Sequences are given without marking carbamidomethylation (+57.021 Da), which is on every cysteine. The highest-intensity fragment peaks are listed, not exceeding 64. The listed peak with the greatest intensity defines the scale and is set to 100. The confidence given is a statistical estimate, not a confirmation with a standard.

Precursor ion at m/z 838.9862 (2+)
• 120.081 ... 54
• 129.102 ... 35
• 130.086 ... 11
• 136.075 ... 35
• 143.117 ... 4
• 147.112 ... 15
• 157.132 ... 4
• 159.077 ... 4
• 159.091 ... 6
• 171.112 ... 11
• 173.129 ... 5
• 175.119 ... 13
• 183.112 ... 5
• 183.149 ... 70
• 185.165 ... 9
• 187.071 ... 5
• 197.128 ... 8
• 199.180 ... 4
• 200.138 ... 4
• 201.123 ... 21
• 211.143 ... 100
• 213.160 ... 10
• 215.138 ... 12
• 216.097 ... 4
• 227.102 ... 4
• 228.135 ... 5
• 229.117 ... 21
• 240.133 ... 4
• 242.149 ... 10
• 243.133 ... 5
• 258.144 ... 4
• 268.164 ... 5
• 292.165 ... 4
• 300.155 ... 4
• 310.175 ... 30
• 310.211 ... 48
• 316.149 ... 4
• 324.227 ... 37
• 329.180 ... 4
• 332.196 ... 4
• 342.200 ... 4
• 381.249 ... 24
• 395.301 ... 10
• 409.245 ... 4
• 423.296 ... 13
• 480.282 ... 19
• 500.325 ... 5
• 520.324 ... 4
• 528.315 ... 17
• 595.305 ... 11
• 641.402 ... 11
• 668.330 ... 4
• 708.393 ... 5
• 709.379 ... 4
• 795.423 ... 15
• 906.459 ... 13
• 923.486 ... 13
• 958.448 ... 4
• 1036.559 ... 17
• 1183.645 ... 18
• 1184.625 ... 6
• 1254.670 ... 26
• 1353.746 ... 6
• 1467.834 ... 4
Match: IPLVAFIQSIDAVYK
Reliability: 99%
PTMs: none; Calculated mass: 1675.9549 Da; Intensity explained: 88%; Backbone bonds with an ion: 13 of 14; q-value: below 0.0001; Protein: Mechanosensitive ion channel MscS domain-containing protein (PHATRDRAFT_44310, B7FTN4); Location: 642-656; Taxon: Phaeodactylum tricornutum; Residues whose order the peaks leave open: I1-P2
What each peak is: 120.081 = immonium F | 129.102 = y1-H2O | 130.086 = y1-NH3 | 136.075 = immonium Y | 143.117 = internal-VA-CO | 147.112 = y1 | 159.077 = internal-DA-CO | 171.112 = internal-VA | 173.129 = internal-SI-CO | 183.112 = internal-SI-H2O | 183.149 = a2 | 185.165 = internal-LV-CO | 187.071 = internal-DA | 201.123 = internal-SI | 211.143 = b2 | 213.160 = internal-LV | 216.097 = internal-QS | 229.117 = internal-ID | 242.149 = internal-IQ | 292.165 = y2-H2O | 300.155 = internal-IDA | 310.175 = y2 | 310.211 = internal-PLV | 316.149 = internal-SID | 324.227 = b3 | 329.180 = internal-IQS | 332.196 = internal-AFI | 381.249 = internal-PLVA | 395.301 = a4 | 409.245 = y3 | 423.296 = b4 | 480.282 = y4 | 528.315 = internal-PLVAF | 595.305 = y5 | 641.402 = b6 | 708.393 = y6 | 795.423 = y7 | 906.459 = y8-NH3 | 923.486 = y8 | 1036.559 = y9 | 1183.645 = y10 | 1254.670 = y11 | 1353.746 = y12

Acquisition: Sample organism: Phaeodactylum tricornutum. The sample: material: cells. The sample was digested using trypsin. The mass spectrometer used for acquisition was Q Exactive Plus.